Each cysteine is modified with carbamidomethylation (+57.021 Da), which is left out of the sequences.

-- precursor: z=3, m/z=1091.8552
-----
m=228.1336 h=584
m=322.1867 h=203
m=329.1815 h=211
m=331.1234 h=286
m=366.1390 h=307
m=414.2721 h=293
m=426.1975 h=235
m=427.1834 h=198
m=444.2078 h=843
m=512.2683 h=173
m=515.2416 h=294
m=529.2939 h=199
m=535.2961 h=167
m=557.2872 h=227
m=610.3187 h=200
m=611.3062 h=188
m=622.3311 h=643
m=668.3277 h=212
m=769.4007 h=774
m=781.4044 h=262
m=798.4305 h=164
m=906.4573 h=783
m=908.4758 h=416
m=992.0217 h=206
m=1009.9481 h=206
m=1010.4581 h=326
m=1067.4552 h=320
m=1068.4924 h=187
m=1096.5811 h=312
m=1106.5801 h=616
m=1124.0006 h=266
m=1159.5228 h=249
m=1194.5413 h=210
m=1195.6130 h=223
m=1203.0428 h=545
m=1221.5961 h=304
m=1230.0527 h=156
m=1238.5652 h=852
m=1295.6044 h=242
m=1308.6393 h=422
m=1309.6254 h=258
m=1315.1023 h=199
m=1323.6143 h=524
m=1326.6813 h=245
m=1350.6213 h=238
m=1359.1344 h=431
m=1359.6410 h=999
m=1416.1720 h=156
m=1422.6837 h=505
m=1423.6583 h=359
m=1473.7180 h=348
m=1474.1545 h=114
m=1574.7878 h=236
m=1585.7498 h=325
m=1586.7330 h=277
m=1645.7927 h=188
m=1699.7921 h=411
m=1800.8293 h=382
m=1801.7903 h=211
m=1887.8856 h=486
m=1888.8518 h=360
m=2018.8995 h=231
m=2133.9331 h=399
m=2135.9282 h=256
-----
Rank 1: LNTDIAGLASAIDMSTNYNSDSLHFSNVFR, 99%
Mods: none
Elemental formula: C141H217N39O49S
Calculated monoisotopic mass: 3272.5408 Da
Precursor mass error: +0.9 ppm
Cleavages seen: 24 of 29
From protein: Apolipoprotein B-100 (APOB, P04114)
Observed mass: 3272.544 Da
Interpreted peaks: y25^2+ M+1 at 1359.6410, y22^2+ at 1238.5652, b4 at 444.2078, y7 at 906.4573, y6 at 769.4007, y5 at 622.3311, y9 at 1106.5801, b2 at 228.1336, y21^2+ at 1203.0428, y24^2+ at 1323.6143, y12 at 1422.6837, y16 at 1887.8856, y25^2+ at 1359.1344, y11 at 1308.6393, y14 at 1699.7921, y18 at 2133.9331, y15 at 1800.8293, b15 at 1473.7180, y17^2+ M+1 at 1010.4581, y13 at 1585.7498, y18^2+ at 1067.4552, y10 at 1221.5961, NTD internal at 331.1234, y19^2+ at 1124.0006, b8-17 at 781.4044, y20^2+ at 1159.5228, y25-17^2+ at 1350.6213, b16 at 1574.7878, b4-18 at 426.1975, y17 at 2018.8995, b5 at 557.2872, b7-17 at 668.3277, b3 at 329.1815, y21-17^2+ at 1194.5413, y17^2+ at 1009.9481, y2 at 322.1867, b6-18 at 610.3187, a5 at 529.2939, y24-17^2+ at 1315.1023, b4-17 at 427.1834, y10^2+ at 611.3062, y4 at 535.2961, b8 at 798.4305, y22-17^2+ at 1230.0527

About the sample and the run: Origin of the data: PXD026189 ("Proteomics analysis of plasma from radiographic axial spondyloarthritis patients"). Taxonomy: Homo sapiens. Conditions of this sample: material: depleted plasma; treatment: adalimumab; clinical group: axial spondyloarthritis, non-responder. The proteins had been digested by trypsin. Run on Q Exactive HF.